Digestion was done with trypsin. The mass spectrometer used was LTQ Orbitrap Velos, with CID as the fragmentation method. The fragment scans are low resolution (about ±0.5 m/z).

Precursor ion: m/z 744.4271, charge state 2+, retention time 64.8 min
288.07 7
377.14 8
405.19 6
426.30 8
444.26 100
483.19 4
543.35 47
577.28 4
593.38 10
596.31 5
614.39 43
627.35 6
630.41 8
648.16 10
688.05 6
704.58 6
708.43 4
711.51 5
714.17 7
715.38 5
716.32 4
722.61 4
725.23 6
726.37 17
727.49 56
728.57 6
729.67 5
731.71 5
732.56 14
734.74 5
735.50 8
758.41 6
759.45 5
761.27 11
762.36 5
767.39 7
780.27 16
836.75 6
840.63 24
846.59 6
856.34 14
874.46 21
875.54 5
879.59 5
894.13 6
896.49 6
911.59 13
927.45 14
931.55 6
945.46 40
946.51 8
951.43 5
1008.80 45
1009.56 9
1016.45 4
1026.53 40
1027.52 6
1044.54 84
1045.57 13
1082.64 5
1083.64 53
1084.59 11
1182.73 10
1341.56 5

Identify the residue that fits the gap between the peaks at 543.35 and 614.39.
Peak-to-peak difference 71.04; matches alanine (A), residue mass 71.04.

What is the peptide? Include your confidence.
FSAVGDAILAVPSLK, 99%

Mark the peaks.
y4 (444.26) | y5 (543.35) | y6 (614.39) | y7 (727.49) | y8 (840.63) | y9 (911.59) | y10 (1026.53) | y11 (1083.64) | y12 (1182.73) | y13^2+ (627.35) | b4 (405.19) | b6 (577.28) | b7 (648.16) | b8 (761.27) | b9 (874.46) | b10 (945.46) | b11 (1044.54) | y4-H2O (426.30) | y6-H2O (596.31) | b3-H2O (288.07) | b7-H2O (630.41) | b9-H2O (856.34) | b10-H2O (927.45) | a4 (377.14) | parent-H2O^2+ (735.50) | y7 13C (728.57) | b8 13C (762.36) | b9 13C (875.54) | b10 13C (946.51) | y10 13C (1027.52) | b11 13C (1045.57) | y11 13C (1084.59)

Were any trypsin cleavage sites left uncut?
None.

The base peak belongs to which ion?
At m/z 444.26: y4, corresponding to the last 4 residues (PSLK), charge 1+.